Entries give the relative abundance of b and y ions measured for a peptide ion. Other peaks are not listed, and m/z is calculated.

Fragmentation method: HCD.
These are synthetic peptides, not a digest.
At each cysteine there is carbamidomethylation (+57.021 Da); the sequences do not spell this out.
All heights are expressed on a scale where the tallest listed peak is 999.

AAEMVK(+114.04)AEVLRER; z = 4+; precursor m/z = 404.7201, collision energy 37
143.081 270 (b2)
175.119 260 (y1)
272.124 150 (b3)
287.177 20 (y4^2)
304.162 80 (y2)
336.711 190 (y5^2)
401.233 160 (y6^2)
403.165 10 (b4)
405.239 20 (y9^3)
436.751 999 (y7^2)
460.263 20 (y3)
557.820 360 (y8^2)
573.347 20 (y4)
607.354 250 (y9^2)
672.415 60 (y5)
672.874 170 (y10^2)
737.396 20 (y11^2)
801.458 40 (y6)
872.495 90 (y7)
1114.633 10 (y8)

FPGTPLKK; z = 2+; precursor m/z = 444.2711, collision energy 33
147.113 290 (y1)
245.128 70 (b2)
275.208 130 (y2)
302.150 20 (b3)
370.737 999 (y7^2)
388.292 20 (y3)
403.198 30 (b4)
485.345 340 (y4)
586.392 80 (y5)
643.414 500 (y6)
740.466 370 (y7)

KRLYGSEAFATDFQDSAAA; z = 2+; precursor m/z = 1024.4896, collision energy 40
161.092 350 (y2)
285.203 260 (b2)
398.287 110 (b3)
526.780 270 (b9^2)
561.351 160 (b4)
562.298 300 (b10^2)
612.822 100 (b11^2)
618.372 220 (b5)
670.336 539 (b12^2)
705.404 110 (b6)
834.447 979 (b7)
865.413 120 (b15^2)
905.484 999 (b8)
1052.552 699 (b9)
1123.589 430 (b10)
1224.637 160 (b11)
1339.664 899 (b12)